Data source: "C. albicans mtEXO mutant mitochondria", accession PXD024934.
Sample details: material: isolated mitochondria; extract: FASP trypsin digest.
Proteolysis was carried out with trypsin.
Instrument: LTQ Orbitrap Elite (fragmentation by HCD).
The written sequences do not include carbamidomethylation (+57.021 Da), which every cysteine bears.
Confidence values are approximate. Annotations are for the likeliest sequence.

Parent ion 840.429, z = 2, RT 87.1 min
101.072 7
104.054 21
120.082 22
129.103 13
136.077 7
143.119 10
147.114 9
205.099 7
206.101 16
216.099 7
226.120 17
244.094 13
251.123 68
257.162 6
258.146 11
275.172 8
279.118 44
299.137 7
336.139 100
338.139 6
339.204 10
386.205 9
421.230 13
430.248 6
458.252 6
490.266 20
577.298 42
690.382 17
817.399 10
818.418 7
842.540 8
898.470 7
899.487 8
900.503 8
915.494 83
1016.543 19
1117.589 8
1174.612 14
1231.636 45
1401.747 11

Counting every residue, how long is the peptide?
It has 16 residues.

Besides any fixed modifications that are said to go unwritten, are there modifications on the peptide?
Nope.

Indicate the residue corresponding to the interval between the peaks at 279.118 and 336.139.
The match is glycine (G): gap 57.021, residue mass 57.021.

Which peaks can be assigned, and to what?
y1 147.114
y2 275.172
y4 490.266
y5 577.298
y6 690.382
y8 915.494
y8^2+ 458.252
y9 1016.543
y10 1117.589
y11 1174.612
y12 1231.636
y14 1401.747
b2 279.118
b3 336.139
y1-H2O 129.103
y2-H2O 257.162
y2-NH3 258.146
y3-NH3 386.205
y8-NH3 898.470
a2 251.123
internal-FG 205.099
internal-SQ 216.099
internal-PQ 226.120
internal-PQI 339.204
immonium Q 101.072
immonium M 104.054
immonium F 120.082

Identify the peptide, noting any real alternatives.
MFGLGGTTPQISSQQK
Probability: 0.99

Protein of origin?
Mitochondrial import inner membrane translocase subunit (TIM10, A0A1D8PLH1), residues 1 to 16.

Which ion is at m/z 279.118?
Ion: b2. m/z: 279.118. Corresponds to the first 2 residues (MF), charge 1+.